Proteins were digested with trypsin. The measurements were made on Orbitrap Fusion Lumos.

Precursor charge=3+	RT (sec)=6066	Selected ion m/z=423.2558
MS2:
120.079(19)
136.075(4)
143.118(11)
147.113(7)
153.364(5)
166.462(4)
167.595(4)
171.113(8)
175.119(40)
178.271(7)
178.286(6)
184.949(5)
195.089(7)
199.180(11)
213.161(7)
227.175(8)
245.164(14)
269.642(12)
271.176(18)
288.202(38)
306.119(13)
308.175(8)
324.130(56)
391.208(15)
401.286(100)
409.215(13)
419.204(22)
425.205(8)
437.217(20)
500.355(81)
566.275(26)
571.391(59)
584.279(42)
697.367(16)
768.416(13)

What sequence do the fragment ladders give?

The precursor's neutral mass is 1266.746 Da, given m/z 423.2558 and charge 3+.

Reading the y ions from the C-terminus, with water plus a proton (19.018) as the start:
y1 175.119: +156.101 = R
y2 288.202: +113.083 = L/I
y3 401.286: +113.084 = L/I
y4 500.355: +99.069 = V
y5 571.391: +71.036 = A
From: last y ion; to: whole peptide (MH+); difference: 696.36 = a gap that this step does not resolve

b series read N-terminus first; origin at a proton (1.007):
b ion 324.130: +323.123 = a gap that may be H + W (this step gives no order)
b ion 437.217: +113.087 = L/I
b ion 584.279: +147.062 = F
b ion 697.367: +113.088 = L/I

Together the steps give <gap 323.123>LFLAVLLR, with each open stretch written as its mass. Any L could be I.

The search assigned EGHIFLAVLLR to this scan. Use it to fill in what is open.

323.123 Da is EGH, whose residues add up to 323.123.
The peptide's calculated mass is 1266.745 Da.

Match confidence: 99%
Fragment annotation:
y3	401.286
y4	500.355
y5	571.391
b3	324.130
b5	584.279
y1	175.119
y2	288.202
b5-H2O	566.275
b4-H2O	419.204
b4	437.217
imm(F)	120.079
y2-NH3	271.176
b6	697.367
a4	409.215
b3-H2O	306.119
internal AV-CO	143.118
internal LL-CO	199.180
internal LL	227.175
internal AV	171.113
internal VL	213.161
internal GH	195.089